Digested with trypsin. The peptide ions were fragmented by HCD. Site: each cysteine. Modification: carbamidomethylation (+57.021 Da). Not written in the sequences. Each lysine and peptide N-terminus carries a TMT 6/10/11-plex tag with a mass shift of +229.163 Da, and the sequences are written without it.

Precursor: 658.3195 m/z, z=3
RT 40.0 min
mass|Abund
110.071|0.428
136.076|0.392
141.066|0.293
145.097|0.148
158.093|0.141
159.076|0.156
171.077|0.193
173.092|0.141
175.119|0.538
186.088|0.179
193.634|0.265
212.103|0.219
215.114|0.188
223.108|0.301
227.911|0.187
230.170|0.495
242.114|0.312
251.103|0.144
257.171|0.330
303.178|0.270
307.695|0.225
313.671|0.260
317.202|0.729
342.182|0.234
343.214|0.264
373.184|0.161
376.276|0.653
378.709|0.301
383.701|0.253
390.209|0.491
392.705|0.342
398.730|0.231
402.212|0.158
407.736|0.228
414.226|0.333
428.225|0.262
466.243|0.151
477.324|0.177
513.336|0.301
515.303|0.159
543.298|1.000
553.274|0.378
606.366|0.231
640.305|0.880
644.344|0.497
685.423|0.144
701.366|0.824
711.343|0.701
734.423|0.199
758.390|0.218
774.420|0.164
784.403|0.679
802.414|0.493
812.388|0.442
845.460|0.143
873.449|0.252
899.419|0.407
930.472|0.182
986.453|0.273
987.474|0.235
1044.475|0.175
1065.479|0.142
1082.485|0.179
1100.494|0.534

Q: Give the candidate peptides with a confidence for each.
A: SPETGTAGGSSTASYSAGR, probability 99%

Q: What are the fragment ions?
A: immonium Y 136.076, int(TG-18) 141.066, int(TA-28) 145.097, y1-17 158.093, int(TG) 159.076, int(TA) 173.092, y1 175.119, int(AGG) 186.088, y2-17 215.114, int(SY-28) 223.108, intact tag 230.170, int(SY) 251.103, y3 303.178, b1 317.202, y4-17 373.184, y4 390.209, a3 515.303, b3 543.298, y5 553.274, y6 640.305, b4 644.344, b5 701.366, y7 711.343, a6 774.420, b6-18 784.403, b6 802.414, y8 812.388, a7 845.460, b7 873.449, y9 899.419, b8 930.472, y10 986.453, y12-18 1082.485, y12 1100.494

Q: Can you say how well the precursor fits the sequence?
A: We calculate m/z 658.3185, so the error is +1.5 ppm.

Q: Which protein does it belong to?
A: Biorientation of chromosomes in cell division protein 1-like 1 (BOD1L1, Q8NFC6), residues 2475 to 2493.